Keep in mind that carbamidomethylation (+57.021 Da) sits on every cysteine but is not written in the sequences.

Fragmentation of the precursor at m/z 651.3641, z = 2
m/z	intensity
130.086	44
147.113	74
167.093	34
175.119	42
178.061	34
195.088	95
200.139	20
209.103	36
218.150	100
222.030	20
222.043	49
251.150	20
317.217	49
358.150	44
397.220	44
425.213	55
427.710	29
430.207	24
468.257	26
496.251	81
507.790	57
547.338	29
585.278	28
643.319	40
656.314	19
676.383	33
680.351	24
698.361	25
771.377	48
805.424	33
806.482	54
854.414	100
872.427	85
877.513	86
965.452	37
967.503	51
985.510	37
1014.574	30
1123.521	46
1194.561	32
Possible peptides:
  SSLHAFQTIVAK (prob. 0.99)
Theoretical neutral mass: 1300.7139 Da; Precursor error: -0.2 ppm; Backbone bonds with an ion: 9 of 11; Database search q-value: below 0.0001; Stretches of unproven order: S1-L3
Explained peaks:
* 130.09 = y1-NH3
* 147.11 = y1
* 200.14 = y2-H2O
* 209.10 = internal-HA
* 218.15 = y2
* 251.15 = internal-LH
* 317.22 = y3
* 397.22 = a4
* 425.21 = b4
* 427.71 = b8-H2O++
* 468.26 = a5
* 496.25 = b5
* 507.79 = y9++
* 643.32 = b6
* 771.38 = b7
* 806.48 = y7
* 854.41 = b8-H2O
* 872.43 = b8
* 877.51 = y8
* 967.50 = b9-H2O
* 985.51 = b9
* 1014.57 = y9
Likely also present: GHYLNATAGTCEEMIKR/3 at m/z 650.98, with y1 175.12, b2 195.09, b3 358.15, y4 547.34, b5 585.28, b6 656.31, y5 676.38, y6 805.42, y7 965.45, y9 1123.52, y10 1194.56

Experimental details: Origin (species): Cajanus cajan. Leaf proteomes of pod borer susceptible Cajanus cajan and resistant wild relative Cajanus platycarpus are compared after Helicoverpa armigera herbivory. The design likely includes control and herbivore-fed leaves at time points such as 96 h. The proteins had been digested by trypsin. Mass spectrometer used: Q Exactive HF.